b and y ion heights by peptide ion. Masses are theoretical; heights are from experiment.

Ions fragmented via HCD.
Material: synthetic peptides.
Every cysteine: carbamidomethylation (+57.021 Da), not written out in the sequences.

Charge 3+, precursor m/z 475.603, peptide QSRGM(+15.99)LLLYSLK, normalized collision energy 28
[147.113,18%] = y1
[255.650,1%] = y4 2+
[260.197,9%] = y2
[288.632,9%] = b5 2+
[312.192,5%] = y5 2+
[345.174,10%] = b6 2+
[347.229,19%] = y3
[401.716,5%] = b7 2+
[458.258,1%] = b8 2+
[510.292,49%] = y4
[576.256,9%] = b5
[623.376,100%] = y5
[639.847,1%] = b11 2+
[648.871,18%] = y11 2+
[689.340,23%] = b6
[736.460,22%] = y6
[802.424,6%] = b7
[849.544,5%] = y7
[915.508,1%] = b8

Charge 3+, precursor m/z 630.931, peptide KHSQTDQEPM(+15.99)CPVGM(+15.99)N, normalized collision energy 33
[133.061,100%] = y1
[266.161,17%] = b2
[280.096,24%] = y2
[337.118,29%] = y3
[349.167,12%] = b6 2+
[353.193,4%] = b3
[413.196,13%] = b7 2+
[477.717,21%] = b8 2+
[481.252,6%] = b4
[526.244,14%] = b9 2+
[533.239,20%] = y5
[582.299,4%] = b5
[599.761,38%] = b10 2+
[679.777,58%] = b11 2+
[693.269,8%] = y6
[697.326,25%] = b6
[728.303,7%] = b12 2+
[777.837,17%] = b13 2+
[806.348,35%] = b14 2+
[825.385,20%] = b7
[879.866,5%] = b15 2+
[954.428,53%] = b8
[1198.516,8%] = b10

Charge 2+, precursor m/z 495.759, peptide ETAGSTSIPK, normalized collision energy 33
[147.113,9%] = y1
[231.098,6%] = b2
[244.166,100%] = y2
[357.250,5%] = y3
[444.282,7%] = y4
[545.329,13%] = y5
[632.361,14%] = y6
[689.383,35%] = y7
[760.420,24%] = y8
[861.468,2%] = y9

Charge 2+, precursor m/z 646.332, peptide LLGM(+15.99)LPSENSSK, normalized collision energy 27
[147.113,3%] = y1
[227.175,19%] = b2
[234.145,2%] = y2
[284.197,9%] = b3
[321.177,3%] = y3
[431.232,25%] = b4
[435.220,5%] = y4
[504.737,2%] = y9 2+
[533.248,7%] = y10 2+
[544.316,11%] = b5
[564.262,1%] = y5
[589.790,14%] = y11 2+
[651.294,5%] = y6
[748.347,100%] = y7
[861.431,27%] = y8
[1008.467,5%] = y9
[1065.488,58%] = y10
[1178.572,3%] = y11

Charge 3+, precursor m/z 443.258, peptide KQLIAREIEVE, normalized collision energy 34
[148.060,100%] = y1
[247.129,9%] = y2
[257.161,3%] = b2
[370.245,3%] = b3
[420.259,12%] = b7 2+
[476.801,12%] = b8 2+
[483.329,1%] = b4
[541.322,34%] = b9 2+
[590.856,3%] = b10 2+
[839.510,2%] = b7
[952.594,1%] = b8
[1081.636,8%] = b9

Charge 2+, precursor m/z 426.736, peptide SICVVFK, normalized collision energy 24
[147.113,4%] = y1
[201.123,18%] = b2
[294.181,13%] = y2
[326.678,8%] = y5 2+
[361.154,4%] = b3
[383.220,5%] = y6 2+
[393.250,10%] = y3
[460.222,1%] = b4
[492.318,9%] = y4
[652.349,100%] = y5
[765.433,1%] = y6

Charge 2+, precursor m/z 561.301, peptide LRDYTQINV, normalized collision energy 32
[118.086,6%] = y1
[232.129,24%] = y2
[270.192,2%] = b2
[325.169,3%] = b5 2+
[345.213,3%] = y3
[385.219,3%] = b3
[389.198,8%] = b6 2+
[445.740,3%] = b7 2+
[548.283,7%] = b4
[649.330,17%] = b5
[777.389,100%] = b6
[890.473,36%] = b7
[1004.516,12%] = b8

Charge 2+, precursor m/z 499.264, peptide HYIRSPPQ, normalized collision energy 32
[244.129,16%] = y2
[301.130,34%] = b2
[329.177,3%] = b5 2+
[341.182,22%] = y3
[377.703,16%] = b6 2+
[426.230,11%] = b7 2+
[428.214,4%] = y4
[570.315,5%] = b4
[584.315,9%] = y5
[657.347,9%] = b5
[697.399,78%] = y6
[860.462,100%] = y7

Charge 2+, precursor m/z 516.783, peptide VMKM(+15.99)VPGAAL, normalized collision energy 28
[132.102,72%] = y1
[203.139,76%] = y2
[231.116,17%] = b2
[274.176,3%] = y3
[331.198,3%] = y4
[351.688,1%] = b6 2+
[359.211,7%] = b3
[380.198,4%] = b7 2+
[415.717,42%] = b8 2+
[428.250,100%] = y5
[451.235,27%] = b9 2+
[467.248,4%] = y9 2+
[506.247,23%] = b4
[527.319,4%] = y6
[605.315,54%] = b5
[674.354,5%] = y7
[702.368,7%] = b6
[759.389,16%] = b7
[802.449,76%] = y8
[830.426,77%] = b8
[901.463,54%] = b9
[933.490,20%] = y9

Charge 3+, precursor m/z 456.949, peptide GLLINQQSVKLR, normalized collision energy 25
[171.113,20%] = b2
[175.119,4%] = y1
[284.197,17%] = b3
[288.203,4%] = y2
[301.703,1%] = y5 2+
[365.732,2%] = y6 2+
[416.298,8%] = y3
[429.761,7%] = y7 2+
[486.783,92%] = y8 2+
[515.366,2%] = y4
[543.325,98%] = y9 2+
[599.867,100%] = y10 2+
[602.398,3%] = y5
[730.457,9%] = y6
[858.516,4%] = y7
[972.559,7%] = y8

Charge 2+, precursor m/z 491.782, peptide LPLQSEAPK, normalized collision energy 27
[211.144,12%] = b2
[244.166,7%] = y2
[315.203,3%] = y3
[324.228,2%] = b3
[386.714,2%] = y7 2+
[435.240,100%] = y8 2+
[452.287,1%] = b4
[531.277,6%] = y5
[659.336,9%] = y6
[739.398,2%] = b7
[772.420,12%] = y7
[869.473,8%] = y8

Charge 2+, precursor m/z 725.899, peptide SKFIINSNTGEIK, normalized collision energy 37
[147.113,23%] = y1
[216.134,100%] = b2
[260.197,29%] = y2
[363.203,86%] = b3
[446.261,29%] = y4
[476.287,33%] = b4
[547.309,28%] = y5
[589.371,7%] = b5
[661.352,19%] = y6
[682.383,3%] = y12 2+
[703.414,2%] = b6
[748.384,37%] = y7
[862.427,64%] = y8
[975.511,69%] = y9
[1088.595,37%] = y10
[1191.600,4%] = b11
[1235.663,32%] = y11

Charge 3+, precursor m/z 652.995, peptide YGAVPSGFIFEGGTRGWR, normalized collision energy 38
[175.119,18%] = y1
[221.092,100%] = b2
[292.129,82%] = b3
[395.209,10%] = y7 2+
[418.220,7%] = y3
[533.265,6%] = y9 2+
[589.807,6%] = y10 2+
[663.341,4%] = y11 2+
[691.852,11%] = y12 2+
[732.390,1%] = y6
[735.368,24%] = y13 2+
[783.894,80%] = y14 2+
[789.411,7%] = y7
[833.428,4%] = y15 2+
[868.947,3%] = y16 2+
[897.458,5%] = y17 2+
[918.454,2%] = y8
[1065.522,4%] = y9
[1178.607,2%] = y10

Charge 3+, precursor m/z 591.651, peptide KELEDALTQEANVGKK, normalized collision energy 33
[147.113,23%] = y1
[258.145,10%] = b2
[273.174,1%] = y5 2+
[275.208,10%] = y2
[308.153,2%] = b5 2+
[308.692,7%] = y6 2+
[332.229,43%] = y3
[343.671,5%] = b6 2+
[371.229,11%] = b3
[373.214,4%] = y7 2+
[400.213,4%] = b7 2+
[431.298,22%] = y4
[437.243,12%] = y8 2+
[450.737,24%] = b8 2+
[487.767,34%] = y9 2+
[500.271,10%] = b4
[514.767,2%] = b9 2+
[544.309,4%] = y10 2+
[545.341,30%] = y5
[579.288,6%] = b10 2+
[579.828,4%] = y11 2+
[615.298,30%] = b5
[616.378,65%] = y6
[637.341,4%] = y12 2+
[686.336,100%] = b6
[701.862,4%] = y13 2+
[745.420,76%] = y7
[758.404,9%] = y14 2+
[799.420,60%] = b7
[813.920,4%] = b15 2+
[822.926,7%] = y15 2+
[873.479,36%] = y8
[900.467,14%] = b8
[974.527,36%] = y9
[1028.526,6%] = b9
[1087.611,4%] = y10
[1157.568,1%] = b10
[1273.675,1%] = y12